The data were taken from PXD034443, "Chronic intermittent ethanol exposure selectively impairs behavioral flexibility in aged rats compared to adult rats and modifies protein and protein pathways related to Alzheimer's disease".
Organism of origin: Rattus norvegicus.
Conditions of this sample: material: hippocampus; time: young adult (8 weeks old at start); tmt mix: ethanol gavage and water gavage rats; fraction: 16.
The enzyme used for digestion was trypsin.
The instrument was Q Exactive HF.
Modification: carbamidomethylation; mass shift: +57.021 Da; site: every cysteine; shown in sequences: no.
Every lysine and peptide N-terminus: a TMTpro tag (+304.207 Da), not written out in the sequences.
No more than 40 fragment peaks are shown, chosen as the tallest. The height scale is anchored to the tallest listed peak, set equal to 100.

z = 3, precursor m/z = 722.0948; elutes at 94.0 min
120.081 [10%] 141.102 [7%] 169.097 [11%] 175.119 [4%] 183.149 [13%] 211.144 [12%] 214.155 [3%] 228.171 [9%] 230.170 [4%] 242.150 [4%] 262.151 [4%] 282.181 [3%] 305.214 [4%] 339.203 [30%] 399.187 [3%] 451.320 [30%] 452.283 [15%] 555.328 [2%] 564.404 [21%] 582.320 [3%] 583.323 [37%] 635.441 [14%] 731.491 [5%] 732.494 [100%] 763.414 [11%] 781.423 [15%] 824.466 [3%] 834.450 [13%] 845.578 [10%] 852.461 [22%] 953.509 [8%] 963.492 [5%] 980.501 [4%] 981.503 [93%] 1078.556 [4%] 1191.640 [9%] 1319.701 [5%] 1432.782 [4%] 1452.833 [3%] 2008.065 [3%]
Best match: FMPTAEPLQLPAIK - 99%
Mods: only the fixed ones
Molecular formula: C89[13C]14H168N18[15N]4O25S
Calculated monoisotopic mass: 2163.2623 Da
Mass error: +0.1 ppm
Bonds covered: 12 of 13
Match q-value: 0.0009
Protein: Vitamin D-binding protein (Gc, P04276)
Location: 314-327
Organism: Rattus norvegicus
Precursor neutral mass: 2163.263 Da
Termini: one end was not made by the enzyme
Order not shown by the fragments: P3-T4
Annotated peaks:
120.081 → imm(F)
141.102 → internal PA-CO
169.097 → internal PA
183.149 → internal PL-CO
211.144 → internal PL
214.155 → internal LQ-CO
242.150 → internal LQ
282.181 → internal LPA
305.214 → whole tag
339.203 → internal PLQ
399.187 → internal PTAE
451.320 → y1
452.283 → b1
555.328 → a2
564.404 → y2
583.323 → b2
635.441 → y3
732.494 → y4
763.414 → b4-H2O
781.423 → b4
824.466 → a5
834.450 → b5-H2O
845.578 → y5
852.461 → b5
953.509 → a6
963.492 → b6-H2O
981.503 → b6
1078.556 → b7
1191.640 → b8
1319.701 → b9
1432.782 → b10